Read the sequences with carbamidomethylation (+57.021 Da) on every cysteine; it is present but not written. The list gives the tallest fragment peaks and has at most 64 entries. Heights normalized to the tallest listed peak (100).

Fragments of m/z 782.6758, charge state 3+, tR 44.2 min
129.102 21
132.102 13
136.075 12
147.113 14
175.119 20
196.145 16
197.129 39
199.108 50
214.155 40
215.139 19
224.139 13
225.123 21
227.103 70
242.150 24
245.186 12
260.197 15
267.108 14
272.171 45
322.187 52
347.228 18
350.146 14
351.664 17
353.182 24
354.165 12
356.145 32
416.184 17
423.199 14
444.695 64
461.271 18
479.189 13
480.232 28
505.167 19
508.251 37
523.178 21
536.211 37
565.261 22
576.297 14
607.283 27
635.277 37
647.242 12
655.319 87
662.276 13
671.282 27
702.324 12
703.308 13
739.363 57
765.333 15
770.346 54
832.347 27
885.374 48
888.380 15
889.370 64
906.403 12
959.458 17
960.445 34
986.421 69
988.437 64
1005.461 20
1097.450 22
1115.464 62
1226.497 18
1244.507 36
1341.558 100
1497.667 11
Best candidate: QLEPDHEGVPEETDDFGEFR
Match confidence: 0.99
Also possible: none
Mods: none; Formula: C101H144N26O39; Intensity explained: 74%; Cleavages seen: 12 of 19; Protein: Transportin-3 (TNPO3, Q9Y5L0); Residues: 381-400; Species: Homo sapiens
Marked peaks: 175.12 -> y1, 322.19 -> y2, 508.25 -> y4, 655.32 -> y5, 770.35 -> y6, 885.37 -> y7, 986.42 -> y8, 1115.46 -> y9, 1244.51 -> y10, 1341.56 -> y11, 671.28 -> y11++, 242.15 -> b2, 906.40 -> b8, 1005.46 -> b9, 1097.45 -> y9-H2O, 1226.50 -> y10-H2O, 662.28 -> y11-H2O++, 224.14 -> b2-H2O, 225.12 -> b2-NH3, 353.18 -> b3-H2O, 354.17 -> b3-NH3, 565.26 -> b5-H2O, 702.32 -> b6-H2O, 703.31 -> b6-NH3, 351.66 -> b6-H2O++, 832.35 -> b7-NH3, 416.18 -> b7-H2O++, 888.38 -> b8-H2O, 889.37 -> b8-NH3, 444.70 -> b8-H2O++, 607.28 -> b11-H2O++, 214.16 -> a2, 197.13 -> VP internal, 199.11 -> EP-CO internal, 227.10 -> EP internal, 267.11 -> HE internal, 350.15 -> PDH internal, 356.15 -> PEE internal, 423.20 -> HEGV internal, 479.19 -> EPDH internal, 536.21 -> PDHEG internal, 635.28 -> PDHEGV internal

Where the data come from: The sample comes from Homo sapiens. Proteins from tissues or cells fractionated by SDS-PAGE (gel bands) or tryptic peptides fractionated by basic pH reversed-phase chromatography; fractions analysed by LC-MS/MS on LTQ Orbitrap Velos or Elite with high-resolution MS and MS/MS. Sample details: clinical group: histologically normal; time: adult; material: monocytes; extract: basic reversed-phase peptide fractionation; method: basic reversed-phase fractionation, LTQ Orbitrap Elite; fraction: 10. The fragmentation method was HCD.